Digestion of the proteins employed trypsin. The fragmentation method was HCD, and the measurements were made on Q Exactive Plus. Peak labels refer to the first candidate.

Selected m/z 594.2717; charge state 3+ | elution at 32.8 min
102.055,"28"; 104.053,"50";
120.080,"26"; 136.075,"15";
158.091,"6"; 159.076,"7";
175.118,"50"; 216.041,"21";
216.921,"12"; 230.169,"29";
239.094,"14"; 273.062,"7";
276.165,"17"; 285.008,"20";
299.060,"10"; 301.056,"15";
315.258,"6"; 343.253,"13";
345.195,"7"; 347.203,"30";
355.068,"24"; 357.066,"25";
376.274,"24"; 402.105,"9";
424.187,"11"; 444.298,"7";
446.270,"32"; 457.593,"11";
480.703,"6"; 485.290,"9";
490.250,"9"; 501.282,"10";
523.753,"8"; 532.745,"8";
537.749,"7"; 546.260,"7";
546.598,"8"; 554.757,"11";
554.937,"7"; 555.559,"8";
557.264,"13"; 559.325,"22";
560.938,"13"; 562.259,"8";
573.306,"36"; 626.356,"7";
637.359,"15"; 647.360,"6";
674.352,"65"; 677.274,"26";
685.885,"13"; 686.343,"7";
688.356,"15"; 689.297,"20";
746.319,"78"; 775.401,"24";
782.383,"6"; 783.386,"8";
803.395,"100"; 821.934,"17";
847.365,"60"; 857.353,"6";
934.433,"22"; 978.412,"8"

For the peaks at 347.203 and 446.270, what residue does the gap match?
Observed difference: 99.067. Matching residue: valine (V). Residue mass: 99.068.

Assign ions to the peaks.
175.12 -> y1, 276.17 -> y2, 347.20 -> y3, 446.27 -> y4, 689.30 -> y5, 746.32 -> y6, 847.37 -> y7, 424.19 -> y7 2+, 978.41 -> y8, 343.25 -> b1, 444.30 -> b2, 559.33 -> b3, 674.35 -> b4, 803.40 -> b5, 934.43 -> b6, 158.09 -> y1-NH3, 480.70 -> y8-H2O 2+, 315.26 -> a1, 775.40 -> a5, 159.08 -> internal-TG, 273.06 -> internal-GY[Phospho]-CO, 301.06 -> internal-GY[Phospho], 402.11 -> internal-TGY[Phospho], 102.06 -> imm(E), 104.05 -> imm(M), 136.08 -> imm(Y), 216.04 -> imm(Y(ph)), 230.17 -> intact tag

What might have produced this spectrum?
[TMT6plex]-LTDDEMTGY[Phospho]VATR
Reliability: secure, 99%

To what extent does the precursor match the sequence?
The calculated m/z comes out at 594.2724, for an error of -1.2 ppm.

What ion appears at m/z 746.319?
The peak at m/z 746.319 is assigned to y6, which represents the last 6 residues (GYVATR), charge 1+.

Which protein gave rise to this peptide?
Mitogen-activated protein kinase 14B (mapk14b, Q9DGE1), residues 175 to 187.

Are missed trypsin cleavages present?
Missed sites: 0.